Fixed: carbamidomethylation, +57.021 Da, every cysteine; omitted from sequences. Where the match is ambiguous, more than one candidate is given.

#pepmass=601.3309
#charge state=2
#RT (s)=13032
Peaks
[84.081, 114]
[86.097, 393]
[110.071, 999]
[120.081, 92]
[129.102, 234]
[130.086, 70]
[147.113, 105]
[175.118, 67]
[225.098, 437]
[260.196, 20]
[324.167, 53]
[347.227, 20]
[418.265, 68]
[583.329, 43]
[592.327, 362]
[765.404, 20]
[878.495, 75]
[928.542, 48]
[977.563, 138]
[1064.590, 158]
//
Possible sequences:
  HSVIAFEASLK (prob. 0.99)
Mods: none
Monoisotopic mass: 1200.6503 Da
Precursor error: -2.5 ppm
Protein: Adenylosuccinate lyase (purB, Q88FR7)
Position in protein: 353-363
Organism: Pseudomonas putida
Neutral mass: 1200.647 Da
Cleavage: one end was not made by the enzyme
Order not shown by the fragments: A5-E7
Peaks accounted for: {"immonium K-NH3": 84.081, "immonium L/I": 86.097, "immonium H": 110.071, "immonium F": 120.081, "y1-H2O+": 129.102, "y1-NH3+": 130.086, "y1+": 147.113, "b2+": 225.098, "y2+": 260.196, "b3+": 324.167, "y3+": 347.227, "y4+": 418.265, "precursor-H2O++": 592.327, "y7+": 765.404, "y8+": 878.495, "y9+": 977.563, "y10+": 1064.590}

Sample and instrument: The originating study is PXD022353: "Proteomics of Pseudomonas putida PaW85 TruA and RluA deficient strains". Species of origin: Pseudomonas putida KT2440. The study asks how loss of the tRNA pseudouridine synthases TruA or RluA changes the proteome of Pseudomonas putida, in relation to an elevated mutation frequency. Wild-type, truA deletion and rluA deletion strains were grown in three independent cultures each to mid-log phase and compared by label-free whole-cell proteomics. Recorded for this sample: strain: PaW85 (KT2440 isogenic); material: whole cells; genotype: rluA deletion; medium: M9 glucose + casamino acids; time: mid-log phase. The protease used was trypsin. Analysis was carried out on LTQ Orbitrap XL.